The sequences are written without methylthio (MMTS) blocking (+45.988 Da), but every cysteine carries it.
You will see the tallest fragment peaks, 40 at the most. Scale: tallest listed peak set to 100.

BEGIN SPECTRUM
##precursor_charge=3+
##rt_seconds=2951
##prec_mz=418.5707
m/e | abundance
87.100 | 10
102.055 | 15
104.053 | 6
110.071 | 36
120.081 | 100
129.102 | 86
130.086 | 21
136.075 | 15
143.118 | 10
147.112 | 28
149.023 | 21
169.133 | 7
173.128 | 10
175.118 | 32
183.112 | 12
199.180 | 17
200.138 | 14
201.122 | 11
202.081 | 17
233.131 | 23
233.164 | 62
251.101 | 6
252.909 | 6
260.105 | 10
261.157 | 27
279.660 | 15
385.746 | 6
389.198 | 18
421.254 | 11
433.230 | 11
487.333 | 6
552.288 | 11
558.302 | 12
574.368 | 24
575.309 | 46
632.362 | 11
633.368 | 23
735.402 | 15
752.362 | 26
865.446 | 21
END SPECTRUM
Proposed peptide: KFLLAEHNGPK, probability 90%
Molecular formula: C58H92N16O15; Precursor mass error: -2.0 ppm; Intensity explained: 41%; Bonds covered: 4 of 10; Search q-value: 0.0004; Source protein: Arrestin-related trafficking adapter 6 (ALY1, P36117); Position in protein: 414-424; Species: Saccharomyces cerevisiae
Annotation: 102.055: imm E; 110.071: imm H; 120.081: imm F; 129.102: y1-H2O; 130.086: y1-NH3; 147.112: y1; 433.230: y8++; 552.288: y5; 752.362: y7; 865.446: y8

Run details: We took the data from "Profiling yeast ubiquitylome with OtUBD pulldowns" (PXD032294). The sample under study is from Saccharomyces cerevisiae. Conditions of this sample: material: whole cell lysate, affinity pulldown eluate; medium: YPD; time: mid-exponential phase. Digestion: trypsin. MS instrument: Q Exactive.